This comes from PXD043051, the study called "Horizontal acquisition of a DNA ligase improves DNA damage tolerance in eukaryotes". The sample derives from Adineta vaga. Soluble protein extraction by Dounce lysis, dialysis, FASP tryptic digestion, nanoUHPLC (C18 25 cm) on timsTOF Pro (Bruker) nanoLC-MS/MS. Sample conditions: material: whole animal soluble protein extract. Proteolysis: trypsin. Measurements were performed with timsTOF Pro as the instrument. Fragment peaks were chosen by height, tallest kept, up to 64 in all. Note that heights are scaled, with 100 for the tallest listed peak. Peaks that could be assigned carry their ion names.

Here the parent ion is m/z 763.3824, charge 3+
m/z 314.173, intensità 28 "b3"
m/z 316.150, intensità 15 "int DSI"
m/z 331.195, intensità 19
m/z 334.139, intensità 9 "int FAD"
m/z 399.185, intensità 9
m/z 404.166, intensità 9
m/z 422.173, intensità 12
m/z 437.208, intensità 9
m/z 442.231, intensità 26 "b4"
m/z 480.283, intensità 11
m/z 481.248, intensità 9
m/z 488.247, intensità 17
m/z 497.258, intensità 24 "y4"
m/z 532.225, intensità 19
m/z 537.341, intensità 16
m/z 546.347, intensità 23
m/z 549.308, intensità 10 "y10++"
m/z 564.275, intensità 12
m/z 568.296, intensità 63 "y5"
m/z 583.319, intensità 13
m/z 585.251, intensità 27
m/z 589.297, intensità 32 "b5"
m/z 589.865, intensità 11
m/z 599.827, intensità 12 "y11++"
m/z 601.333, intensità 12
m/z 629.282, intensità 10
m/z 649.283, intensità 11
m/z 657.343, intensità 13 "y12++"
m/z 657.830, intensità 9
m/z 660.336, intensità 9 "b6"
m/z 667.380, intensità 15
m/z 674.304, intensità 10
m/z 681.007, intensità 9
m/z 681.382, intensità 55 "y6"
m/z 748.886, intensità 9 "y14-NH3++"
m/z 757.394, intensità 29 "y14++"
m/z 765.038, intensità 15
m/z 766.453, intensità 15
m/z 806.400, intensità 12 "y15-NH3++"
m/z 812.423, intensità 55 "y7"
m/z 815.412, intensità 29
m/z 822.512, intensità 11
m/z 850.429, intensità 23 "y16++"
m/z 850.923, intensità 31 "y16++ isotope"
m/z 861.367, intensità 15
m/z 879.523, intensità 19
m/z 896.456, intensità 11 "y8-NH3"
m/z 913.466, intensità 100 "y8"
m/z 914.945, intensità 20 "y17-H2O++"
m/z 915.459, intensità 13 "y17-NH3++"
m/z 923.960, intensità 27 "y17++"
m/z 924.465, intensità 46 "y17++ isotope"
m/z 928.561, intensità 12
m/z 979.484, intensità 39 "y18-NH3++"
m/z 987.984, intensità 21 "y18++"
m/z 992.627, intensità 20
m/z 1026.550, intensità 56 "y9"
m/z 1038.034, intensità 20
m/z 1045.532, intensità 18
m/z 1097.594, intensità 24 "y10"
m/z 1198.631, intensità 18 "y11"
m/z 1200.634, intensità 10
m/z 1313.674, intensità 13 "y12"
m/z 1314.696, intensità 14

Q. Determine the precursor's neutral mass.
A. That works out to 2287.125 Da: (m/z − 1.00728) × 3.

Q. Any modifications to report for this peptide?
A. No modification to report.

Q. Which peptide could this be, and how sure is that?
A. {"DVVQFADSIDTALTMIANAHR": 0.99}

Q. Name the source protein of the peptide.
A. Uncharacterized protein (XAT740_LOCUS36986, A0A815PRK9, Adineta ricciae), residues 717 to 737 (other genes whose proteins hold it: 1).

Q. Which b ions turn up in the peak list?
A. b3, b4, b5 and b6.

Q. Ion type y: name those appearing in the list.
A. y4, y5, y6, y7, y8, y9, y10, y11, y12, y14, y16, y17 and y18.

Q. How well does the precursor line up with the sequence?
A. The expected m/z is 763.3828, making the error -0.6 ppm.